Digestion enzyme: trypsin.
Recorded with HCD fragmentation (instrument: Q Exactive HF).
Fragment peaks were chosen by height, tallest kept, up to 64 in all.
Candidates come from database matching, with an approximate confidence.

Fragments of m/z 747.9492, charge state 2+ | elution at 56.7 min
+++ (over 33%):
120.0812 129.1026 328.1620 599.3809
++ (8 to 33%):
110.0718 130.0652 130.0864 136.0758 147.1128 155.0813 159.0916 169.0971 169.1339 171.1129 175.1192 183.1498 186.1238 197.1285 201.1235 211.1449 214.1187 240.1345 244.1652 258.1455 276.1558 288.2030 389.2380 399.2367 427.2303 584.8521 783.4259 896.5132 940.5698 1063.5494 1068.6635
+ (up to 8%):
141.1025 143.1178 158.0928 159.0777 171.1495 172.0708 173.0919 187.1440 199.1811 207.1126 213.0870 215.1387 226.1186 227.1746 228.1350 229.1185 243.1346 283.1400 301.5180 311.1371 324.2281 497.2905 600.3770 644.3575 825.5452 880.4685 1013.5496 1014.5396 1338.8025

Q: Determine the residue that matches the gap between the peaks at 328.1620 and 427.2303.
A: The observed gap, 99.0683, agrees with the residue mass of valine (V), 99.0684.

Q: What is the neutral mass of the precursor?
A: The m/z less the proton mass (1.00728), all multiplied by 2, is 1493.884 Da.

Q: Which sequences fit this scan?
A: (+57.02)-VGNVKDLLPLLEK (0.85); another sequence or form (0.15)

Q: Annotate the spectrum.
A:
129.1026: a1
130.0864: y1-NH3
147.1128: y1
172.0708: int(GN)
183.1498: int(LP-CO)
186.1238: a2
199.1811: int(LL-CO)
201.1235: int(DL-CO)
211.1449: int(LP)
214.1187: b2
215.1387: int(LE-CO)
227.1746: int(LL)
229.1185: int(DL)
243.1346: int(LE)
258.1455: y2-H2O
276.1558: y2
311.1371: b3-NH3
324.2281: int(LLP)
328.1620: b3
389.2380: y3
399.2367: a4
427.2303: b4
497.2905: b9 2+
599.3809: y5
825.5452: y7
896.5132: b8
940.5698: y8
1068.6635: y9
1338.8025: y12

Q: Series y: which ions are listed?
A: y1, y2, y3, y5, y7, y8, y9 and y12.

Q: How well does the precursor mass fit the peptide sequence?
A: Against the calculated m/z of 747.9481, the error is +1.4 ppm.

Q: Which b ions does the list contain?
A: b2, b3, b4, b8 and b9.

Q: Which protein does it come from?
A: Chaperonin GroEL (groL, A0ABY6I7C9), residues 225 to 237.